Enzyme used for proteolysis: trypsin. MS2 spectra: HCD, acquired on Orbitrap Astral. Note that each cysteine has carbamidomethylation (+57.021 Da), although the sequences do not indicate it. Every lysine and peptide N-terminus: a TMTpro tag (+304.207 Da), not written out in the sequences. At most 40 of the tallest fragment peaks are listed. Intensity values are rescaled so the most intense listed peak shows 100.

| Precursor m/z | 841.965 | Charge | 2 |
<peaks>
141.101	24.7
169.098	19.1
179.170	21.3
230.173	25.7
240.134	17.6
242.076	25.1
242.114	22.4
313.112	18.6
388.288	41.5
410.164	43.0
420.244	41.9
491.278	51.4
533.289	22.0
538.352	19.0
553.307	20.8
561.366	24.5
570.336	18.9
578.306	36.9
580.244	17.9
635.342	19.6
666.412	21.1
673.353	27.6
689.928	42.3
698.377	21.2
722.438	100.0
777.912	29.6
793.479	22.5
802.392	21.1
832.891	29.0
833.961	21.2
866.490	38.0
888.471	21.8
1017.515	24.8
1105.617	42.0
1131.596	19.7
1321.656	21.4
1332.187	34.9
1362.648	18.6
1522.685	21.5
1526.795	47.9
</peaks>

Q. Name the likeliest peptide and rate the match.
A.
#1 DASPAAAESGAK (99%)

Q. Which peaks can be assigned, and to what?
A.
b2: 491.278
y9: 1105.617
b1: 420.244
y6: 866.490
b3: 578.306
b8: 1017.515
y3-H2O: 561.366
b7: 888.471
y4: 666.412
y9(2+): 553.307
PAA internal: 240.134

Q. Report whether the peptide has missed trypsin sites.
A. No, none.